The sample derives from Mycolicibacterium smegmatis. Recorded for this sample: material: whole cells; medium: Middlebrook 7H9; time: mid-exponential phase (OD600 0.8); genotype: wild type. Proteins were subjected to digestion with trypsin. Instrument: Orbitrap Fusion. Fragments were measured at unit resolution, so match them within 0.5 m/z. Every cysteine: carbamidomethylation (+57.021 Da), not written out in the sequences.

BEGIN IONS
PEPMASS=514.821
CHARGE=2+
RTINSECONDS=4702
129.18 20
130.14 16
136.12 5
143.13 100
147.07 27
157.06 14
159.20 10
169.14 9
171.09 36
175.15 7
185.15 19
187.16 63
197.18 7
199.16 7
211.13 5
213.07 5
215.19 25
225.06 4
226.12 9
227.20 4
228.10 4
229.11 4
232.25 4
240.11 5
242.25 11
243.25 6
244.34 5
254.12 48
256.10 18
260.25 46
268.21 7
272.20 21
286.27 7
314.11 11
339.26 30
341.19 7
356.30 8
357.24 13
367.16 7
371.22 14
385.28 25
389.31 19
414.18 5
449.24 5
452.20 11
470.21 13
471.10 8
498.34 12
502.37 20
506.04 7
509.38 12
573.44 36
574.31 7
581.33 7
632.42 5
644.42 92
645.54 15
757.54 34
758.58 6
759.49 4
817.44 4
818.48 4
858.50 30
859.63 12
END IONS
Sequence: GLTLAALELK (confident)
PTMs: none | Molecular formula: C47H85N11O14 | Calculated monoisotopic mass: 1027.6277 Da | Explained intensity: 61% | From protein: Nucleoside diphosphate kinase (ndk, O85501) | Residues: 30-39 | Species: Mycolicibacterium smegmatis | Stretches of unproven order: G1-L2
Matched peaks:
m/z 143.13: a2
m/z 644.42: y6
m/z 254.12: b3-H2O
m/z 260.25: y2
m/z 171.09: b2
m/z 573.44: y5
m/z 757.54: y7
m/z 858.50: y8
m/z 147.07: y1
m/z 385.28: b4
m/z 272.20: b3
m/z 502.37: y4
m/z 129.18: y1-H2O
m/z 389.31: y3
m/z 645.54: y6+i
m/z 371.22: y3-H2O
m/z 357.24: a4
m/z 859.63: y8+i
m/z 509.38: b6-H2O
m/z 242.25: y2-H2O
m/z 506.04: p-H2O^2
m/z 574.31: y5+i
m/z 758.58: y7+i